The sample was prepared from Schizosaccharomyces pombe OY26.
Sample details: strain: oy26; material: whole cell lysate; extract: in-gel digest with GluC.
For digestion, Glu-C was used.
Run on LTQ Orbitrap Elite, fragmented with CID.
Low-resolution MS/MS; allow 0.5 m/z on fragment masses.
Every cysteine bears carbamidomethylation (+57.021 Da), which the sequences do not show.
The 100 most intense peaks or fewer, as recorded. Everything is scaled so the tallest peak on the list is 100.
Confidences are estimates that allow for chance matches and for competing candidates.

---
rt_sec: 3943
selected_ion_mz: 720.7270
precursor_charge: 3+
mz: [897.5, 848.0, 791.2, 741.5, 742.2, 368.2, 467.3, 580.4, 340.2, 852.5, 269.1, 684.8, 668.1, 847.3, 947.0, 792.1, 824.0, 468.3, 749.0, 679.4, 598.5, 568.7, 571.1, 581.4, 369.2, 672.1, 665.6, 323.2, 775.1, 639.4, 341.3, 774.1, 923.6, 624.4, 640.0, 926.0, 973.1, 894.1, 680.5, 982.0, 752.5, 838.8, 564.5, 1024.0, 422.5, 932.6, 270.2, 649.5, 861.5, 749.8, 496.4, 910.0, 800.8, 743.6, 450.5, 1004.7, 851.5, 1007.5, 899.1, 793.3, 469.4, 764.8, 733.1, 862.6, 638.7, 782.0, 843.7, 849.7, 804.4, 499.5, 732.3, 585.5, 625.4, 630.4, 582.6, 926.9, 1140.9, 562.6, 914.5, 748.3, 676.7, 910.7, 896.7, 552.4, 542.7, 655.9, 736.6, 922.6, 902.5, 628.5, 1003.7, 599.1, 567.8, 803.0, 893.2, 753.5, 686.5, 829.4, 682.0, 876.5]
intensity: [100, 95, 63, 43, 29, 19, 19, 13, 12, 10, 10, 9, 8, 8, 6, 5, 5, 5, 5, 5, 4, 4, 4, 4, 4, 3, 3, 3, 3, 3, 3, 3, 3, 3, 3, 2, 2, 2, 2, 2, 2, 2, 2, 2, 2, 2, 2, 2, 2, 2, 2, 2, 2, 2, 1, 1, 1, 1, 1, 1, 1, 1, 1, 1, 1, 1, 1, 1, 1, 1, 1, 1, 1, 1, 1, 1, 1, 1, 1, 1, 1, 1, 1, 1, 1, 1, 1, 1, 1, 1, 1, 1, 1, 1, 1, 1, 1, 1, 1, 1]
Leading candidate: (+26)-AGNVVIVGGGDTATVAKKYGKE
Estimated confidence: probable, 85%
Also possible: none
PTMs: an acetaldehyde adduct on the N-terminus | Calculated mass: 2159.1586 Da | Intensity explained: 37% | Bonds covered: 8 of 21 | Protein: Phosphoglycerate kinase (pgk1, O60101)
Marked peaks: 269.1: b3 | 340.2: a4 or b7++ | 368.2: b4 | 369.2: b4 13C | 467.3: b5 | 468.3: b5 13C | 580.4: b6 | 581.4: b6 13C | 624.4: y5 | 625.4: y5 13C | 679.4: b7 | 680.5: b7 13C | 684.8: y13++ | 741.5: y15++ | 752.5: y6 | 753.5: y6 13C | 791.2: y16++ | 824.0: b18-H2O++ | 847.3: y17++